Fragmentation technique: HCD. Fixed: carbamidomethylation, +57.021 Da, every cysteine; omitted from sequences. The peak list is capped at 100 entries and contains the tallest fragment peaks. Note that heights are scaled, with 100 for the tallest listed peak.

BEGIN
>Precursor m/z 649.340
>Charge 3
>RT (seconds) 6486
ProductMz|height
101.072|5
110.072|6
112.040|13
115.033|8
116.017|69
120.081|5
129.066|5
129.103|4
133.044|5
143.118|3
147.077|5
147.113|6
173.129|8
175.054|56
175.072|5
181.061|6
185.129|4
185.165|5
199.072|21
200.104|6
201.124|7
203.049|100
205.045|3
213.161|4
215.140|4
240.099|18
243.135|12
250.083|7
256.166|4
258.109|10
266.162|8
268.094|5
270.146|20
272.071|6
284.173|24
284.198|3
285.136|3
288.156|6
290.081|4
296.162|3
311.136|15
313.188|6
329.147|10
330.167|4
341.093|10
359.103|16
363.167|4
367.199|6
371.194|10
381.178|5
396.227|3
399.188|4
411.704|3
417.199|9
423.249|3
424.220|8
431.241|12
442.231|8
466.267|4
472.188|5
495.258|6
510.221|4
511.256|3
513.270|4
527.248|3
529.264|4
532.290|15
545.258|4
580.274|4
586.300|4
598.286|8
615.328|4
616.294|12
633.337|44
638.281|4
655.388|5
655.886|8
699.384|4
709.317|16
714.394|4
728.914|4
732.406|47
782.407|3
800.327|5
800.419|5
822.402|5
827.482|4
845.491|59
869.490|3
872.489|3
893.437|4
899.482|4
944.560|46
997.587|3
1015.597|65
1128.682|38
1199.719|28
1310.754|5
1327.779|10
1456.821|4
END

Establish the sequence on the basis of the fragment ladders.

Precursor m/z 649.340, charge 3+, neutral mass 1944.998 Da.

In the y series, reading runs from the C-terminus and begins at water plus a proton (19.018):
y1 147.113: +128.095 = K
y2 284.173: +137.060 = H
y3 431.241: +147.068 = F
y4 532.290: +101.049 = T
y5 633.337: +101.047 = T
y6 732.406: +99.069 = V
y7 845.491: +113.085 = L/I
y8 944.560: +99.069 = V
y9 1015.597: +71.037 = A
y10 1128.682: +113.085 = L/I
y11 1199.719: +71.037 = A
y12 1327.779: +128.060 = Q
y13 1456.821: +129.042 = E
From the last y ion to the intact peptide (MH+): 489.18 = a stretch that the mass alone does not identify

Reading from the N-terminal end, the b series starts at a proton (1.007):
b(n) 203.049: +202.042 = a mass that would fit D + S
b(n) 290.081: +87.032 = S

Given the precursor mass, the b ion at 290.081 and the y ion at 1456.821 break bonds that are 200.11 apart: a mass that would fit L/I + S, or T + V

Putting the steps together: <gap 202.042>S<gap 200.11>EQALAVLVTTFHK. This is not a full sequence. L stands for leucine or isoleucine, which have the same mass.

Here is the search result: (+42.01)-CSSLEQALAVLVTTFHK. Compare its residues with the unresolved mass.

202.042 = (+42.01)-C(+57.02) (calculated 202.041)
200.11 = SL (calculated 200.116)
Peptide mass: 1944.998 Da (calculated).

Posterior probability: 0.99
Labelled peaks:
  147.113 y1
  284.173 y2
  431.241 y3
  532.290 y4
  633.337 y5
  732.406 y6
  845.491 y7
  423.249 y7^2
  944.560 y8
  1015.597 y9
  1128.682 y10
  1199.719 y11
  1327.779 y12
  1456.821 y13
  728.914 y13^2
  872.489 y16^2
  203.049 b1
  290.081 b2
  129.103 y1-H2O
  266.162 y2-H2O
  615.328 y5-H2O
  714.394 y6-H2O
  827.482 y7-H2O
  997.587 y9-H2O
  1310.754 y12-NH3
  655.388 y12-H2O^2
  272.071 b2-H2O
  359.103 b3-H2O
  472.188 b4-H2O
  800.327 b7-H2O
  175.054 a1
  147.077 int. SS-CO
  173.129 int. SL-CO
  175.072 int. SS
  185.129 int. AL
  185.165 int. VL-CO
  200.104 int. QA
  201.124 int. SL
  213.161 int. VL
  215.140 int. LE-CO
  240.099 int. EQ-H2O
  243.135 int. LE
  256.166 int. ALA
  258.109 int. EQ
  270.146 int. SSL-H2O
  284.198 int. LAV
  285.136 int. FH
  288.156 int. SSL
  311.136 int. EQA-H2O
  313.188 int. QAL
  329.147 int. EQA
  330.167 int. SLE
  371.194 int. LEQ
  417.199 int. SSLE
  442.231 int. LEQA
  101.072 imm Q
  110.072 imm H
  120.081 imm F
  133.044 imm C(cam)
  655.886 y12-H2O^2 M+1